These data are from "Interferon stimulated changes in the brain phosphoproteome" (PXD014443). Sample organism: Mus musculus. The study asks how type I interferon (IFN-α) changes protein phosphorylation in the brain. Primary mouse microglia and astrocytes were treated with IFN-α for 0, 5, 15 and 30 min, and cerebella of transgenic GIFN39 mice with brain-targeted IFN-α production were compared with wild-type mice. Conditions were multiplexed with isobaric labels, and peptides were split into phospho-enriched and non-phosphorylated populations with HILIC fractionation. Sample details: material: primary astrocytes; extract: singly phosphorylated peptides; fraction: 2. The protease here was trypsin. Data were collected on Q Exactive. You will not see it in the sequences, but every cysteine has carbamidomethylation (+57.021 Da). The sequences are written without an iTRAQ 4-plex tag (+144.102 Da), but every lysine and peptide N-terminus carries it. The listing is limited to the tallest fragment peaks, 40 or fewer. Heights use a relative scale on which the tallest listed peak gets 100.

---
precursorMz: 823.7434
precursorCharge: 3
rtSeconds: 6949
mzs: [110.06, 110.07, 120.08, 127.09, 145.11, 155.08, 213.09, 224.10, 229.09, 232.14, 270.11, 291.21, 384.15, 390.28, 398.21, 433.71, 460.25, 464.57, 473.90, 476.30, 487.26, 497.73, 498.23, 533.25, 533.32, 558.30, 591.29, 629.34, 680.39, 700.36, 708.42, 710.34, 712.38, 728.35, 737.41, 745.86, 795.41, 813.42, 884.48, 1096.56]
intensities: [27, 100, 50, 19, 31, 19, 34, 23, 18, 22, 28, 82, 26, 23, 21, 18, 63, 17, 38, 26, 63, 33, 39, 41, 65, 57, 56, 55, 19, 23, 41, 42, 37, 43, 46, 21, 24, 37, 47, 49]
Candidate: IGGDAATTVNNNTPDFGFGGQK
Match probability: 90%
Elemental formula: C101[13C]6H165N29[15N]2O36; Calculated monoisotopic mass: 2468.2176 Da; Intensity explained: 47%; Cleavages seen: 10 of 21; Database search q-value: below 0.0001; Source protein: Far upstream element-binding protein 2 (Khsrp, Q3U0V1); Species: Mus musculus
Labelled peaks: 291.21 [y(1)], 476.30 [y(3)], 533.32 [y(4)], 680.39 [y(5)], 737.41 [y(6)], 884.48 [y(7)], 1096.56 [y(9)], 487.26 [b(4)], 558.30 [b(5)], 629.34 [b(6)], 712.38 [b(7)-H2O], 813.42 [b(8)-H2O], 213.09 [internal PD], 229.09 [internal NN], 120.08 [immonium F], 145.11 [tag ion]